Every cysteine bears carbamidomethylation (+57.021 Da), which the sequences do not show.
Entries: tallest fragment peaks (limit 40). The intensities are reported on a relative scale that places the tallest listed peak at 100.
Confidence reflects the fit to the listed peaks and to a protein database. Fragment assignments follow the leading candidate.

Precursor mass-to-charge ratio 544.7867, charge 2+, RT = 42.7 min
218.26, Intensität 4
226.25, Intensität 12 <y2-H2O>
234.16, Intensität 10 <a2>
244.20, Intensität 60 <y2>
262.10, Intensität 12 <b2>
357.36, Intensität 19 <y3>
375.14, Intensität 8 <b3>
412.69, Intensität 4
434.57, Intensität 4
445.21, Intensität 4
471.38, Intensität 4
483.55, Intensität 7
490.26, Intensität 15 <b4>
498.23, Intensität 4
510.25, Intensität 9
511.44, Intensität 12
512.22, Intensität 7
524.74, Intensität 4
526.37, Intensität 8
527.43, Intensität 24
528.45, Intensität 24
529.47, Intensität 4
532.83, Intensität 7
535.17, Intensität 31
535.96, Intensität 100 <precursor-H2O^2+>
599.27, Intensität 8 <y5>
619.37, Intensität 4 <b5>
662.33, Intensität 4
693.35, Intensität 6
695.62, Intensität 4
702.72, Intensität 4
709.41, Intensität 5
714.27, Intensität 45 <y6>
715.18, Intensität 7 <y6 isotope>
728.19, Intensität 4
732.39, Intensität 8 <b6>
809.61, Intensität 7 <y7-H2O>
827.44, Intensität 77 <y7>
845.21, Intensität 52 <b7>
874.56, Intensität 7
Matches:
  CTIDELIPK (0.99)
Mods: only the fixed ones
Calculated mass: 1087.5583 Da
Error: +0.5 ppm
Bonds covered: 6 of 8
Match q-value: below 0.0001
Residues whose order the peaks leave open: C1-T2, P8-K9

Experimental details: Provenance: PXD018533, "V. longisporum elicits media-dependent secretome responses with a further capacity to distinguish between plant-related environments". The sample was obtained from Verticillium longisporum. Protein digestion was performed with trypsin. These are CID spectra acquired on LTQ Orbitrap Velos. Expect fragment mass errors of up to 0.5 m/z.